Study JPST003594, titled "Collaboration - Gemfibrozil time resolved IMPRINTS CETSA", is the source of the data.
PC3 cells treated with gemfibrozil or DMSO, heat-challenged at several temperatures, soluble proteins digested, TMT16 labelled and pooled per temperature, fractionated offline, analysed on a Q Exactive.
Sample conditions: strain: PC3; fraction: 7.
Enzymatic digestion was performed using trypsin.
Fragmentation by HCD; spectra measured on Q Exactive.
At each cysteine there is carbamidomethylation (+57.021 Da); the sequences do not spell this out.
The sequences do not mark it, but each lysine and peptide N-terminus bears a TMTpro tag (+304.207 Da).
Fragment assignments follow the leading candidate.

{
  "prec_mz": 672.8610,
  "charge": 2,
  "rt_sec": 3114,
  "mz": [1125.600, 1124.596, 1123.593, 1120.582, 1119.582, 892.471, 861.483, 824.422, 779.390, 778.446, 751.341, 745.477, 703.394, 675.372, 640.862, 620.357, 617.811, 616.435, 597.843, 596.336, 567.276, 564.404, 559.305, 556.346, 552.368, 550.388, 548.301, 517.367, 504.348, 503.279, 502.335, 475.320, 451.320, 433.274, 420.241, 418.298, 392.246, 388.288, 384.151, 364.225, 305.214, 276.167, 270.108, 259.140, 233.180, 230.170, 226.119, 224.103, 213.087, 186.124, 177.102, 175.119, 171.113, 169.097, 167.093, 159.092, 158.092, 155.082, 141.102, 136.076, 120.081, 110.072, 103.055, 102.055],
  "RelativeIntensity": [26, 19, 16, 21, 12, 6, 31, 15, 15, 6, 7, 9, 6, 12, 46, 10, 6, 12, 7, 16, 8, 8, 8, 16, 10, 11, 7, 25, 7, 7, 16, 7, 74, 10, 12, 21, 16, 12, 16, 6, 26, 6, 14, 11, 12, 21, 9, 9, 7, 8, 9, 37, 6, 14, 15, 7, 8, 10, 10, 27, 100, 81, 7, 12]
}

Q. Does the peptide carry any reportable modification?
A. Yes. Modification entry: oxidation on M2.

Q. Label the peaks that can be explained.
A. 175.119 y1, 276.167 y2, 502.335 y4, 778.446 y6, 420.241 b1, 567.276 b2, 158.092 y1-NH3, 259.140 y2-NH3, 861.483 y7-CH4SO, 503.279 b2-CH4SO, 779.390 b4-CH4SO, 892.471 b5-CH4SO, 392.246 a1, 640.862 precursor-CH4SO^2, 102.055 imm E, 120.081 imm F, 305.214 tag ion

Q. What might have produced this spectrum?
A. DM[Oxidation]FEILTR (very high)

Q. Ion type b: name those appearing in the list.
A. b1 and b2.

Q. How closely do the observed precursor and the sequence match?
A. Expected m/z 672.8613; deviation -0.4 ppm.

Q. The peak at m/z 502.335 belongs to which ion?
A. mz=502.335; ion=y4; description=the last 4 residues (ILTR), charge 1+

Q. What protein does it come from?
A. Myotubularin (MTM1, Q13496), residues 132 to 139.